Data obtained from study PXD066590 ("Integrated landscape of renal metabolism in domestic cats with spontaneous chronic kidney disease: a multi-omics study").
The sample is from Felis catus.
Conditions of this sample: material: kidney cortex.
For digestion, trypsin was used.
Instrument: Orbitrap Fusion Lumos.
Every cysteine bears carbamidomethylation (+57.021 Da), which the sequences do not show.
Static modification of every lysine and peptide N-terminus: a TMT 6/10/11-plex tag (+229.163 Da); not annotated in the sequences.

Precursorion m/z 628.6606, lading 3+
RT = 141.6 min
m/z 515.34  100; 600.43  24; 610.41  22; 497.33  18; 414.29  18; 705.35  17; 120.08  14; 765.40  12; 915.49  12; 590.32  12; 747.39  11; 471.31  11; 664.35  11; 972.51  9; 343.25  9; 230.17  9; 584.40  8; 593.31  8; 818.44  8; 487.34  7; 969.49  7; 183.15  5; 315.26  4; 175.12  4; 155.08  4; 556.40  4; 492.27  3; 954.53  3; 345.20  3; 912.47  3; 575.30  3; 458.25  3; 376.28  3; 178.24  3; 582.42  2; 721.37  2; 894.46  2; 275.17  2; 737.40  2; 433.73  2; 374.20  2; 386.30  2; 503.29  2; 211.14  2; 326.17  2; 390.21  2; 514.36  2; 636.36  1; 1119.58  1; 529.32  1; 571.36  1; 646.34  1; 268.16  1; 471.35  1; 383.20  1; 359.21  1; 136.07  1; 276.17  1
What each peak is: 175.12 = y1 | 276.17 = y2 | 390.21 = y3 | 503.29 = y4 | 590.32 = y5 | 705.35 = y6 | 818.44 = y7 | 915.49 = y8 | 458.25 = y8++ | 972.51 = y9 | 1119.58 = y10 | 646.34 = y12++ | 345.20 = b1 | 492.27 = b2 | 593.31 = b3 | 664.35 = b4 | 765.40 = b5 | 912.47 = b6 | 969.49 = b7 | 575.30 = b3-H2O | 747.39 = b5-H2O | 894.46 = b6-H2O | 636.36 = a4 | 737.40 = a5 | 268.16 = int GPL | 326.17 = int PLD | 120.08 = Imm-F | 230.17 = tag ion
Interpretation: DFTATFGPLDSLNTR - confident, 99%
Modified residues: only the fixed ones
Monoisotopic mass: 1882.9628 Da
Error: -1.5 ppm
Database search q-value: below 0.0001
Species: Felis catus